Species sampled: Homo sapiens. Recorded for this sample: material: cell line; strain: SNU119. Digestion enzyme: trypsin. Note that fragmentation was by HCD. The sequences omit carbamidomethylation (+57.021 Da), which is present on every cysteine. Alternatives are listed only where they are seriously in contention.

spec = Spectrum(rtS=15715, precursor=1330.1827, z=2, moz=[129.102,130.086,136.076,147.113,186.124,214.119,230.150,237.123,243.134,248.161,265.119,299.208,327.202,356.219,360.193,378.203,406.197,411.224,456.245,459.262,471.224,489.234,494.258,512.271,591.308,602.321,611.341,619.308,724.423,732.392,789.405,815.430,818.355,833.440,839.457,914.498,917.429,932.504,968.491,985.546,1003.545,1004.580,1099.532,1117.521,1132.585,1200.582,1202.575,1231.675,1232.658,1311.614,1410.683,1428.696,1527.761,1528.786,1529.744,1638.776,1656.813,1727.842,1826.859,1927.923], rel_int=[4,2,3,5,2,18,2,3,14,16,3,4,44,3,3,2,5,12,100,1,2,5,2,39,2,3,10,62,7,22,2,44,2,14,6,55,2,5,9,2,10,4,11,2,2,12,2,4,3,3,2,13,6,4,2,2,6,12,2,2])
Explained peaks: 147.113 (y1), 248.161 (y2), 411.224 (y3), 512.271 (y4), 611.341 (y5), 724.423 (y6), 839.457 (y7), 968.491 (y8), 1099.532 (y9), 1200.582 (y10), 1428.696 (y12), 1527.761 (y13), 1656.813 (y14), 1727.842 (y15), 214.119 (b2), 327.202 (b3), 456.245 (b4), 619.308 (b5), 732.392 (b6), 833.440 (b7), 932.504 (b8), 1003.545 (b9), 1132.585 (b10), 129.102 (y1-18), 130.086 (y1-17), 230.150 (y2-18), 494.258 (y4-18), 1311.614 (y11-18), 1410.683 (y12-18), 815.430 (b7-18), 914.498 (b8-18), 186.124 (a2), 299.208 (a3), 237.123 (int. TY-28), 243.134 (int. LE), 265.119 (int. TY), 356.219 (int. ILE), 360.193 (int. YLT-18), 378.203 (int. YLT), 406.197 (int. LEY), 136.076 (Y immonium)
First choice: [Carbamyl]-GILEYLTVAEVVETMEDLVTYTK (confidence 0.99)
Mods: carbamylation on the N-terminus
Share of listed intensity explained: 93%
Cleavages seen: 20 of 22
Order taken from the database: G1-I2, V12-E13